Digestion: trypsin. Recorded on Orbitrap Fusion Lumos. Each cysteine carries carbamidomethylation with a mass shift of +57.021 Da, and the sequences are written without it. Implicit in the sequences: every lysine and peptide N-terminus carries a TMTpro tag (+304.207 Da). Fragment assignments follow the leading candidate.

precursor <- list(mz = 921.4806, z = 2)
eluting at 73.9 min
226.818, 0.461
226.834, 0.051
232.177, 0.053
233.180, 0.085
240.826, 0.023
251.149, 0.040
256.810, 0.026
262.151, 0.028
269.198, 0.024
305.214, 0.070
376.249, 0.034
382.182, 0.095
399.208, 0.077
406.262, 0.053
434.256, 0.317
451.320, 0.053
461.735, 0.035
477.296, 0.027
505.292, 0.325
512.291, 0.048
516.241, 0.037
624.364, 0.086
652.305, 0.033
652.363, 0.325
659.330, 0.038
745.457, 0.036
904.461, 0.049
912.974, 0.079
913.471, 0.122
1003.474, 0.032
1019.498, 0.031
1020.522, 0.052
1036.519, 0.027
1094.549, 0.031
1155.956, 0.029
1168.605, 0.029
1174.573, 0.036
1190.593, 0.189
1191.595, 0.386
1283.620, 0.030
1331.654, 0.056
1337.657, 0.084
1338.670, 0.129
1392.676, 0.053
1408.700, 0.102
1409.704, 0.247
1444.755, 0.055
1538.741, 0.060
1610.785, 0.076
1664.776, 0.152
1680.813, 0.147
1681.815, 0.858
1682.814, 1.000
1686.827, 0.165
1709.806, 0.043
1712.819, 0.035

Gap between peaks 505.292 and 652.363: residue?
With a residue mass of 147.068, phenylalanine (F) matches the gap of 147.071.

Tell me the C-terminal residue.
Arginine (R).

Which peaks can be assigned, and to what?
y2 +SR (262.151), y3 +H (399.208), y4 +L (512.291), y8 (1036.519), y10 +PG (1190.593), y11 +F (1337.657), y12 +A (1408.700), b1 +E (434.256), b2 +A (505.292), b3 +F (652.363), b7 (1020.522), y3-NH3 (382.182), y7-NH3 (904.461), y8-NH3 (1019.498), a1 (406.262), a2 (477.296), a3 (624.364), prec-NH3^2+ (912.974), internal-PGDVF (516.241), cleaved tag (305.214), prec-NH3^2+ isotope (913.471), y11 isotope (1338.670)

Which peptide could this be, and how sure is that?
EAFPGDVFYLHSR
Est. probability: 99%

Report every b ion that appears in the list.
b1, b2, b3 and b7.

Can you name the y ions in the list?
y2, y3, y4, y8, y10, y11 and y12.

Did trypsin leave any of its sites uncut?
The peptide contains none.